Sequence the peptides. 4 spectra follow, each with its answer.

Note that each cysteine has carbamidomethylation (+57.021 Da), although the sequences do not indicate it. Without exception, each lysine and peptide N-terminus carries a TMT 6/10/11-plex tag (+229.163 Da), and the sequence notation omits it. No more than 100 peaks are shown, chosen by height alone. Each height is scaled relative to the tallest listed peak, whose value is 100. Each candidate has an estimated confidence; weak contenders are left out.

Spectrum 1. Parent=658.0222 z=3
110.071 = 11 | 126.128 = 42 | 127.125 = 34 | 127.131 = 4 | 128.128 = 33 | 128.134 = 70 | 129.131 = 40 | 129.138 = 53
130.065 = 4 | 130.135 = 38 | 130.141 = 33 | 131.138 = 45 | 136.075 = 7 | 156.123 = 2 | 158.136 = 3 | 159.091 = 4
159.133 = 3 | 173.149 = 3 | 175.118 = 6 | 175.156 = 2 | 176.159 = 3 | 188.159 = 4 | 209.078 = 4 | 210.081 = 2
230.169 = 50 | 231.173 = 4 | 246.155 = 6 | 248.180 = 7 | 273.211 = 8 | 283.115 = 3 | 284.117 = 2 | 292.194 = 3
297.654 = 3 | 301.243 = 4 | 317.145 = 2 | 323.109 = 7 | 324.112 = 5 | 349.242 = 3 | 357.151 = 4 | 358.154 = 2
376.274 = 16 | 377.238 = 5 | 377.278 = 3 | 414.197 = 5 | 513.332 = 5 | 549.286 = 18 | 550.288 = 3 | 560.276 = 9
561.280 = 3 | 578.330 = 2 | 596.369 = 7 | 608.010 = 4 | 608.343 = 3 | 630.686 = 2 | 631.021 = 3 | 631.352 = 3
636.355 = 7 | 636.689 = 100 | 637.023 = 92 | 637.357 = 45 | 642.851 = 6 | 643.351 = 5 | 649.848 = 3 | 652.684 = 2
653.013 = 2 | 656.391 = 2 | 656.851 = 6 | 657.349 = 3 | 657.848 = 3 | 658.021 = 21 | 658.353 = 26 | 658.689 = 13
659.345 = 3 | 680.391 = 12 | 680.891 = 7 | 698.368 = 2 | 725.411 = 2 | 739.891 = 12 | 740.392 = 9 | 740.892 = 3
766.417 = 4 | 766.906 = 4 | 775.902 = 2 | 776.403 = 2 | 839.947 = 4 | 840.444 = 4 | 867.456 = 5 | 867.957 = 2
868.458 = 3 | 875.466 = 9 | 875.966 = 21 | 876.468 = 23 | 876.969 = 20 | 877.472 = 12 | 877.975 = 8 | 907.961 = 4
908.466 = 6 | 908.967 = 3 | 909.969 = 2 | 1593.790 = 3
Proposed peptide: FGDYNKEM(ox)HK
Probability: 90%
Could also be: none
Modified residues: oxidation on M8
Bonds covered: 4 of 9
Order not shown by the fragments: G2-D3, Y4-M8
Fragment assignments: {"110.071": "H immonium", "126.128": "reporter ion", "127.125": "reporter ion", "127.131": "reporter ion", "128.128": "reporter ion", "128.134": "reporter ion", "129.131": "reporter ion", "129.138": "reporter ion", "130.135": "reporter ion", "130.141": "reporter ion", "131.138": "reporter ion", "136.075": "Y immonium", "230.169": "tag ion", "231.173": "tag ion isotope", "349.242": "a1", "376.274": "y1", "377.238": "b1", "377.278": "y1 isotope", "513.332": "y2", "549.286": "b3", "550.288": "b3 isotope", "596.369": "y3-CH4SO", "636.689": "prec-CH4SO 3+", "637.023": "prec-CH4SO 3+ isotope", "637.357": "prec-CH4SO 3+ 2nd isotope", "658.021": "prec 3+", "658.353": "prec 3+ isotope", "658.689": "prec 3+ 2nd isotope", "725.411": "y4-CH4SO"}

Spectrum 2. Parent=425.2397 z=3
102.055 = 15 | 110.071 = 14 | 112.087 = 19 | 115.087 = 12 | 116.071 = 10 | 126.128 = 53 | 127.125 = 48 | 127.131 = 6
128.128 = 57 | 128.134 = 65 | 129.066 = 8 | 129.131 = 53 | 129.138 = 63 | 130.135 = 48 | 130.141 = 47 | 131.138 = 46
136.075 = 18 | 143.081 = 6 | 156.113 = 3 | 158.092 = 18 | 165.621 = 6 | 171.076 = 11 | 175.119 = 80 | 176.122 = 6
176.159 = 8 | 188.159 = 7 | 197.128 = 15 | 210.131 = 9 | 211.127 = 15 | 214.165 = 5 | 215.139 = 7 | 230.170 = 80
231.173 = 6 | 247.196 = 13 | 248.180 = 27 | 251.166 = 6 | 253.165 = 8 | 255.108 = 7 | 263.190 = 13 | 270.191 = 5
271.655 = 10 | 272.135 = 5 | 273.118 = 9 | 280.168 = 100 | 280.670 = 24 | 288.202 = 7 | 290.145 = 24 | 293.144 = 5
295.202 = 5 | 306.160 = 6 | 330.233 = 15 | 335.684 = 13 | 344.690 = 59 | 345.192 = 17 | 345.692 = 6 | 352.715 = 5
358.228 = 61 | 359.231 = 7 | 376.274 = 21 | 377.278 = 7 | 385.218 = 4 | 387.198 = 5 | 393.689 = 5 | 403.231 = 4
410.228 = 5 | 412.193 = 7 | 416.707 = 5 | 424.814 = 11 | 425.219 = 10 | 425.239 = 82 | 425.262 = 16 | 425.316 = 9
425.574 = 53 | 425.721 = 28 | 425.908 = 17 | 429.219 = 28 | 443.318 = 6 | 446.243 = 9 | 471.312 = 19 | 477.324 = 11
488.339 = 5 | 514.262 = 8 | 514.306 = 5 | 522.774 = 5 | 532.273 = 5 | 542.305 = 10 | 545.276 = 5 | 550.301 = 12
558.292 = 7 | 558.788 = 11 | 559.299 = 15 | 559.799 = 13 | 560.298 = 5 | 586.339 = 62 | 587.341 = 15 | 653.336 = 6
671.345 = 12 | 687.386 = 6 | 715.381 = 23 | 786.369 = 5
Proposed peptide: QLDELRDR
Probability: 99%
Could also be: none
Modified residues: only the fixed ones
Bonds covered: 7 of 7
Order not shown by the fragments: none
Fragment assignments: {"102.055": "E immonium", "112.087": "R-NH3 immonium", "126.128": "reporter ion", "127.125": "reporter ion", "127.131": "reporter ion", "128.128": "reporter ion", "128.134": "reporter ion", "129.131": "reporter ion", "129.138": "reporter ion", "130.135": "reporter ion", "130.141": "reporter ion", "131.138": "reporter ion", "158.092": "y1-NH3", "175.119": "y1", "176.122": "y1 isotope", "230.170": "tag ion", "231.173": "tag ion isotope", "270.191": "LR internal", "271.655": "y4-NH3 2+", "272.135": "y2-H2O", "273.118": "y2-NH3", "280.168": "y4 2+", "280.670": "y4 2+ isotope", "290.145": "y2", "330.233": "a1", "335.684": "y5-H2O 2+", "344.690": "y5 2+", "345.192": "y5 2+ isotope", "345.692": "y5 2+ 2nd isotope", "358.228": "b1", "359.231": "b1 isotope", "385.218": "LRD internal", "393.689": "y6-NH3 2+", "425.239": "prec 3+", "425.574": "prec 3+ isotope", "425.908": "prec 3+ 2nd isotope", "429.219": "y3-NH3", "443.318": "a2", "446.243": "y3", "471.312": "b2", "514.262": "DELR internal", "542.305": "y4-NH3", "550.301": "b7 2+", "586.339": "b3", "587.341": "b3 isotope", "671.345": "y5-NH3", "687.386": "a4", "715.381": "b4", "786.369": "y6-NH3"}

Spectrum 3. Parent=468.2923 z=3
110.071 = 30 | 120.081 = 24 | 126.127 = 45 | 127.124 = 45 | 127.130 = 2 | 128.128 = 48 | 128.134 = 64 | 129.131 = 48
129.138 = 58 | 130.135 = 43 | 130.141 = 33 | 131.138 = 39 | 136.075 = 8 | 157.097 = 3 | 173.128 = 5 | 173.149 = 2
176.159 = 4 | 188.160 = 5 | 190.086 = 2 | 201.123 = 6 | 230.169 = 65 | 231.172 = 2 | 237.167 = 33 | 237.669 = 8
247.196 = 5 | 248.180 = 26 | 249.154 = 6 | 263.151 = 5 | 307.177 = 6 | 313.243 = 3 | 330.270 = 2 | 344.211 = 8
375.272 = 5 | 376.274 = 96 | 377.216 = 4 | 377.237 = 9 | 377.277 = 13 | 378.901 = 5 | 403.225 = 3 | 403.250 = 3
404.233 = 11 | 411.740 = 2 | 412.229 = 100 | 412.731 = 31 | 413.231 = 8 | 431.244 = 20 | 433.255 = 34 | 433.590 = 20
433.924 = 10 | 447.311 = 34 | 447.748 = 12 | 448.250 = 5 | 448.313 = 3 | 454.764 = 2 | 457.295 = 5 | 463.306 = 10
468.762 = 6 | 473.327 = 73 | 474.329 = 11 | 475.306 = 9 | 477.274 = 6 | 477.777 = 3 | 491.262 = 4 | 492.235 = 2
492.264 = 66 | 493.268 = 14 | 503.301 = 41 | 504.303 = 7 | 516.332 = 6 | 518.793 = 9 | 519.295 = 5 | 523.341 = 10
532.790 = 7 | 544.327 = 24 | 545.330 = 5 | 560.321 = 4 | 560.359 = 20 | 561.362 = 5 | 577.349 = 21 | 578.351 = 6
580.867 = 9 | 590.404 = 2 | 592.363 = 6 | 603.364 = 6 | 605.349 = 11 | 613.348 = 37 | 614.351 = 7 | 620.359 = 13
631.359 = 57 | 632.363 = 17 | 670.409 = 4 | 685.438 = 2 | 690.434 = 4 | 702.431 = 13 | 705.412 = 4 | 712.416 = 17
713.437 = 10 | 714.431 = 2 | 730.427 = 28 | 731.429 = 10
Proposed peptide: NSLSVLSPK
Probability: 99%
Could also be: none
Modified residues: only the fixed ones
Bonds covered: 8 of 8
Order not shown by the fragments: none
Fragment assignments: {"126.127": "reporter ion", "127.124": "reporter ion", "127.130": "reporter ion", "128.128": "reporter ion", "128.134": "reporter ion", "129.131": "reporter ion", "129.138": "reporter ion", "130.135": "reporter ion", "130.141": "reporter ion", "131.138": "reporter ion", "230.169": "tag ion", "231.172": "tag ion isotope", "237.167": "y2 2+", "237.669": "y2 2+ isotope", "344.211": "b1", "376.274": "y1", "377.277": "y1 isotope", "403.250": "a2", "431.244": "b2", "473.327": "y2", "474.329": "y2 isotope", "516.332": "a3", "544.327": "b3", "545.330": "b3 isotope", "560.359": "y3", "561.362": "y3 isotope", "603.364": "a4", "613.348": "b4-H2O", "614.351": "b4-H2O isotope", "631.359": "b4", "632.363": "b4 isotope", "702.431": "a5", "712.416": "b5-H2O", "730.427": "b5", "731.429": "b5 isotope"}

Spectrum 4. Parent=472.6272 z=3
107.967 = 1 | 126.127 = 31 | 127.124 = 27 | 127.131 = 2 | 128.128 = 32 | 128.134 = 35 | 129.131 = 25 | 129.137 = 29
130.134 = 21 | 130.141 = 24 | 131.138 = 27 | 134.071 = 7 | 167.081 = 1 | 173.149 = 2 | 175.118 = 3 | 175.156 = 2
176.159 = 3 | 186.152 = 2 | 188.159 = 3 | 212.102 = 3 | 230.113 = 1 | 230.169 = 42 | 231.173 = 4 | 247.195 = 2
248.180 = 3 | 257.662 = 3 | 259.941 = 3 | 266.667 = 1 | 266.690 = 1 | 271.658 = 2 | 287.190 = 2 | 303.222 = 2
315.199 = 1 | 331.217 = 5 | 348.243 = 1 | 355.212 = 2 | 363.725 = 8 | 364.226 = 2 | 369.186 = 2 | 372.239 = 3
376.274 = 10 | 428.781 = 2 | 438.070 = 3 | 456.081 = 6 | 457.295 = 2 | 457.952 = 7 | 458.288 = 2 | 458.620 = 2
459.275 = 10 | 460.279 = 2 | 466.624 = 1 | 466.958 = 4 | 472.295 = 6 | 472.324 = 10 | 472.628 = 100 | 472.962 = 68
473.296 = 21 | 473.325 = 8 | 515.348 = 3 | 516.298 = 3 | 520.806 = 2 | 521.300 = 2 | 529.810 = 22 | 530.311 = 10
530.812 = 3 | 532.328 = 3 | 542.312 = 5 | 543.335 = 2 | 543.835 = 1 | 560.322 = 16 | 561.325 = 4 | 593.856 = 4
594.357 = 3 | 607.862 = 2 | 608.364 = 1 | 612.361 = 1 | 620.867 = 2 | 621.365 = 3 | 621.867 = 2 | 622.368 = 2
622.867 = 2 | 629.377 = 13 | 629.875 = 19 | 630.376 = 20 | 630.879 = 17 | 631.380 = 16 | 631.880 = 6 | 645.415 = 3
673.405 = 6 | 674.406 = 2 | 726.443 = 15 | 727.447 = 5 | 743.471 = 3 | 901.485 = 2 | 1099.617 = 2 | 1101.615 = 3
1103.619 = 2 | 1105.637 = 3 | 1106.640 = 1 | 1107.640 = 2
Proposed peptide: TQTLPNRK
Probability: 99%
Could also be: none
Modified residues: only the fixed ones
Bonds covered: 6 of 7
Order not shown by the fragments: P5-N6
Fragment assignments: {"126.127": "reporter ion", "127.124": "reporter ion", "127.131": "reporter ion", "128.128": "reporter ion", "128.134": "reporter ion", "129.131": "reporter ion", "129.137": "reporter ion", "130.134": "reporter ion", "130.141": "reporter ion", "131.138": "reporter ion", "230.169": "tag ion", "231.173": "tag ion isotope", "266.690": "y2 2+", "303.222": "a1", "315.199": "y3-NH3 2+", "331.217": "b1", "363.725": "y4-NH3 2+", "364.226": "y4-NH3 2+ isotope", "372.239": "y4 2+", "376.274": "y1", "428.781": "y5 2+", "459.275": "b2", "460.279": "b2 isotope", "466.624": "prec-H2O 3+", "472.628": "prec 3+", "472.962": "prec 3+ isotope", "473.296": "prec 3+ 2nd isotope", "515.348": "y2-NH3", "520.806": "b7 2+", "532.328": "a3", "542.312": "b3-H2O", "543.335": "y7 2+", "543.835": "y7 2+ isotope", "560.322": "b3", "561.325": "b3 isotope", "645.415": "a4", "673.405": "b4", "674.406": "b4 isotope", "726.443": "y4-NH3", "727.447": "y4-NH3 isotope", "743.471": "y4"}

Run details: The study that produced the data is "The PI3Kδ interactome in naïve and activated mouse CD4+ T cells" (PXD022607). The sample material stems from Mus musculus. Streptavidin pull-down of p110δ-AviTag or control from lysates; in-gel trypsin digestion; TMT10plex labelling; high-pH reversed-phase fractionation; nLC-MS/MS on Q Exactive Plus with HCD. Proteolysis: trypsin. Acquisition: HCD on Q Exactive Plus.